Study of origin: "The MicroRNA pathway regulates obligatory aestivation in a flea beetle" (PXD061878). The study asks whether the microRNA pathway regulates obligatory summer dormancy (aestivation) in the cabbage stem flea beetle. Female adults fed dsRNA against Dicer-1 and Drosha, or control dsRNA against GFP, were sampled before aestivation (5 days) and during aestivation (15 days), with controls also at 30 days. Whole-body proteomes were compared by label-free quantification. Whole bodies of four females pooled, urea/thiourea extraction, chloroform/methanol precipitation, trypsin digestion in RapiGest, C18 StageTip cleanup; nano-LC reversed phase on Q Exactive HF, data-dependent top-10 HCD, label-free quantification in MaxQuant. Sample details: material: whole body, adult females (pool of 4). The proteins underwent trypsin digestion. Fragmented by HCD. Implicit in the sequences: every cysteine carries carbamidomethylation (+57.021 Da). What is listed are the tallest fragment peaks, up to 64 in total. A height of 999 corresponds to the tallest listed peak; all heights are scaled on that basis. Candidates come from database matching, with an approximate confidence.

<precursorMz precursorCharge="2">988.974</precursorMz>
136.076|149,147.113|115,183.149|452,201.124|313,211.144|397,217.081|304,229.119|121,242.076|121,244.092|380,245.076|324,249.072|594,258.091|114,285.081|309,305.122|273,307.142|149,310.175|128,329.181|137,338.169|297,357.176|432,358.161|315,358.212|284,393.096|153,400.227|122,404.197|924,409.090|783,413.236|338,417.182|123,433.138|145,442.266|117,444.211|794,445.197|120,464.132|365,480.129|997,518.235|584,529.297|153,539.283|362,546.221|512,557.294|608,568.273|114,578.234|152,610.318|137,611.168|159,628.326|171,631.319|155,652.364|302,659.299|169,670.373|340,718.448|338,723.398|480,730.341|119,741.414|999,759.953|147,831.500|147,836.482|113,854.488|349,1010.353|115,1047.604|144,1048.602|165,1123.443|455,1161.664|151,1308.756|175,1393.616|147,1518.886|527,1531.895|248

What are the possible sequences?
SLQDIIAILGMDELSEDD
Match probability: 0.99

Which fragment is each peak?
- b2, 201.124
- y2, 249.072
- b3, 329.181
- internal LQD, 357.176
- internal DEL, 358.161
- internal DIIA, 413.236
- internal LGMD, 417.182
- internal GMDE, 433.138
- b4, 444.211
- a5, 529.297
- b5-18, 539.283
- b5, 557.294
- y5, 578.234
- b6-18, 652.364
- b6, 670.373
- b7-18, 723.398
- b7, 741.414
- b8-18, 836.482
- b8, 854.488
- y9, 1010.353
- y10, 1123.443

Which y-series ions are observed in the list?
y2, y5, y9 and y10.